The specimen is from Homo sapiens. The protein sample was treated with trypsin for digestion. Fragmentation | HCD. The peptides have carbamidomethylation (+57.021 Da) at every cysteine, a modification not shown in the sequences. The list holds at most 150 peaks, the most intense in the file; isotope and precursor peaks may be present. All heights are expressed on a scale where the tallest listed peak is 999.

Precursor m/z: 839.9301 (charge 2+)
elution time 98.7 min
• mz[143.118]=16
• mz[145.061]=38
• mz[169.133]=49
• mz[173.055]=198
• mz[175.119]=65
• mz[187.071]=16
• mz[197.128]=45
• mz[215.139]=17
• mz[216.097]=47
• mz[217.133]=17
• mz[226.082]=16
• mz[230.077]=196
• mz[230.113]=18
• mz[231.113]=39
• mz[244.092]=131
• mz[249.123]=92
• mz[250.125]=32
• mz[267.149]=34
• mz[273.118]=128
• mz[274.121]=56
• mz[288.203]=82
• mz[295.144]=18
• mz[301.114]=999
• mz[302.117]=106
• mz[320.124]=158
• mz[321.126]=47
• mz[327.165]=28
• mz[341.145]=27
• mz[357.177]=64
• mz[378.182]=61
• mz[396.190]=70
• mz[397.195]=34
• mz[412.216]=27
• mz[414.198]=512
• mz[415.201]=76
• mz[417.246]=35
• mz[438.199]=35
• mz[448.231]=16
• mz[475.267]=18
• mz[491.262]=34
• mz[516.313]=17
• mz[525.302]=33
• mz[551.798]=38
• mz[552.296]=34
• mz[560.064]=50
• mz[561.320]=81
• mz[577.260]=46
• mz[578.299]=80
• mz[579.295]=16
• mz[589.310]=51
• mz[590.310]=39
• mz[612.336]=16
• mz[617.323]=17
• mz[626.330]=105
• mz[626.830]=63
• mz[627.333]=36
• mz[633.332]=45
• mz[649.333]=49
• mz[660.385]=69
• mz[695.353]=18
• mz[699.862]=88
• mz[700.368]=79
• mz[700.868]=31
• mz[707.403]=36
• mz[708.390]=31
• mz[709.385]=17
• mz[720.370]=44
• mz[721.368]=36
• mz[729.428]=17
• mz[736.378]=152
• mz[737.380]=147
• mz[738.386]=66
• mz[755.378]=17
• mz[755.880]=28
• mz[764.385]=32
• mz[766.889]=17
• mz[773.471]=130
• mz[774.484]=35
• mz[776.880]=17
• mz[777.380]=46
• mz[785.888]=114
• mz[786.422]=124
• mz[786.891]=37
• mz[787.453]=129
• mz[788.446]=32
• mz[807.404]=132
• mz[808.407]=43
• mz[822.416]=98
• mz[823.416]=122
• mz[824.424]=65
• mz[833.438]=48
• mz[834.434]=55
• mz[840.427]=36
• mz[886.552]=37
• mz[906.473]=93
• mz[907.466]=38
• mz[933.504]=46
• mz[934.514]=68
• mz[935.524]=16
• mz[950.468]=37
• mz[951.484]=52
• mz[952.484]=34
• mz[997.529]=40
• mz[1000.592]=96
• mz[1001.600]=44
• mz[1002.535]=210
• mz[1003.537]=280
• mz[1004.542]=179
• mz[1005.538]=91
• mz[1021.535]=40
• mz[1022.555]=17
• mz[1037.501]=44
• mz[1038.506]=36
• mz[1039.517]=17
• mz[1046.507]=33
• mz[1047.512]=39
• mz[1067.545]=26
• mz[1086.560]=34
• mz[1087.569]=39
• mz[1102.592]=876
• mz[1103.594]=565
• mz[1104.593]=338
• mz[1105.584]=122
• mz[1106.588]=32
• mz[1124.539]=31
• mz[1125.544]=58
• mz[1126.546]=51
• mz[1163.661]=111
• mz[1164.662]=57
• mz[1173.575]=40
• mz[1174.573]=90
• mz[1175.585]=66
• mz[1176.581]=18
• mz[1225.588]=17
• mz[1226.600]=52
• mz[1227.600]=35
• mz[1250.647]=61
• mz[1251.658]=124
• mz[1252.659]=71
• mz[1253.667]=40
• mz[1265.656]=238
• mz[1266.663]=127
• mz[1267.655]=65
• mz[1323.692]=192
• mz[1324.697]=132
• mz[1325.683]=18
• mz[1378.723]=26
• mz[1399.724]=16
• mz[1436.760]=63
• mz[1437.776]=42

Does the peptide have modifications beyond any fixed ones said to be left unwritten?
Yes, the peptide is modified: carbamylation on the N-terminus.

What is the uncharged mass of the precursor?
With 1.00728 as the proton mass, (m/z − 1.00728) × 2 = 1677.846 Da.

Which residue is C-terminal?
Lysine (K)

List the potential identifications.
(carb)-ADALYPVVSAASICAK (0.99)

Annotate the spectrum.
169.133 internal-PV-CO, 187.071 internal-DA, 197.128 internal-PV, 230.077 b(2), 230.113 internal-SAA, 273.118 a(3), 274.121 internal-IC, 301.114 b(3), 302.117 b(3) isotope, 378.182 y(3), 396.190 b(4)-H2O, 397.195 b(4)-H2O isotope, 414.198 b(4), 415.201 b(4) isotope, 491.262 y(4), 525.302 internal-PVVSAA, 551.798 y(11) 2+, 552.296 y(11) 2+ isotope, 577.260 b(5), 578.299 y(5), 633.332 y(12) 2+, 649.333 y(6), 720.370 y(7), 721.368 y(7) isotope, 755.378 b(7)-H2O, 807.404 y(8), 808.407 y(8) isotope, 906.473 y(9), 1102.592 y(11), 1103.594 y(11) isotope, 1104.593 y(11) 2nd isotope, 1265.656 y(12), 1266.663 y(12) isotope, 1267.655 y(12) 2nd isotope

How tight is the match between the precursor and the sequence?
We calculate m/z 839.9271, so the error is +3.6 ppm.